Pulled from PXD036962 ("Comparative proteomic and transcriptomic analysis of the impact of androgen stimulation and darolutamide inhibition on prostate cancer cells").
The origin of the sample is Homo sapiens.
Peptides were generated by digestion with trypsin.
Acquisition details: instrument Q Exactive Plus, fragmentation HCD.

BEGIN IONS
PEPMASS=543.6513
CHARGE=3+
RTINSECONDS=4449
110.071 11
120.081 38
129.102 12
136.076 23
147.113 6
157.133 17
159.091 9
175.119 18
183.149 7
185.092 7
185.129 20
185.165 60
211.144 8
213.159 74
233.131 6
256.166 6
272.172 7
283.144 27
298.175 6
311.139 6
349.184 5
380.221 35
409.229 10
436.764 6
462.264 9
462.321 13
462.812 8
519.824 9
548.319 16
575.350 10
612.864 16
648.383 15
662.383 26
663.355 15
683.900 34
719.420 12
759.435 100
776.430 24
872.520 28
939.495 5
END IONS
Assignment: M[+15.9949]LVLVLGDLHIPHR
Confidence: 0.45
Competing matches: anything else - 0.55
Neutral mass: 1627.932 Da
Annotation:
m/z 175.119: y1
m/z 110.071: immonium H
m/z 409.229: y3
m/z 233.131: a2
Probably mixed in: LVLPSLISSR (2+, m/z 542.84): b2 213.159, y3 349.184, y4 462.264, y5 575.350, y6 662.383, y7 759.435, y8 872.520